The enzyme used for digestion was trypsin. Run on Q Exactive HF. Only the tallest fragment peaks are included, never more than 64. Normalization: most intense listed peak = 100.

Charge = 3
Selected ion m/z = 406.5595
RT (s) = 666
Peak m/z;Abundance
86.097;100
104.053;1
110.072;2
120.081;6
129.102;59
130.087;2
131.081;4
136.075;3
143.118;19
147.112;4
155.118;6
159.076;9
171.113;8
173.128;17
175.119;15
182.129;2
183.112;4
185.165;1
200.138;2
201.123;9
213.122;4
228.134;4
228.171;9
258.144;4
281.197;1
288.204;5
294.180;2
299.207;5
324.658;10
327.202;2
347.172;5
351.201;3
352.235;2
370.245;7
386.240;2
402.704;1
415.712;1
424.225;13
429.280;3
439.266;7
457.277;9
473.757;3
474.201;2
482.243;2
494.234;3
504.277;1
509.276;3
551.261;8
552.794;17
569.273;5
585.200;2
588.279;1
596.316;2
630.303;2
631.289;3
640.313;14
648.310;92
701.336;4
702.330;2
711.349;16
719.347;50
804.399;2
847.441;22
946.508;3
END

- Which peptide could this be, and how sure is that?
  ISAVKAPGFGDR
Posterior probability: 99%

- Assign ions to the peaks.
  86.097 is imm(L/I) | 648.310 is y(6) | 719.347 is y(7) | 847.441 is y(8) | 143.118 is internal-AV-28 | 552.794 is y(11)^2 | 173.128 is a(2) | 175.119 is y(1) | 424.225 is y(8)^2 | 324.658 is y(6)^2 | 228.171 is internal-VK | 201.123 is b(2) | 159.076 is internal-SA | 171.113 is internal-AV | 551.261 is y(5) | 370.245 is internal-AVKA | 120.081 is imm(F) | 347.172 is y(3) | 299.207 is internal-AVK | 131.081 is internal-SA-28 | 258.144 is internal-SAV | 183.112 is b(2)-18 | 701.336 is y(7)-18 | 946.508 is y(9) | 509.276 is y(10)^2 | 473.757 is y(9)^2 | 494.234 is y(4) | 631.289 is y(6)-17 | 630.303 is y(6)-18 | 474.201 is internal-PGFGD | 200.138 is internal-KA | 386.240 is internal-SAVK | 415.712 is y(8)-17^2

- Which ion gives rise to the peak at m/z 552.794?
  The m/z 552.794 peak is y(11)^2, meaning the last 11 residues (SAVKAPGFGDR), charge 2+.

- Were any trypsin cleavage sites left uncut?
  Missed cleavages: 1; C-terminal to K5.

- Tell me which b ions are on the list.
  b2.

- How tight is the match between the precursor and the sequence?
  The expected m/z is 406.5594, making the error +0.2 ppm.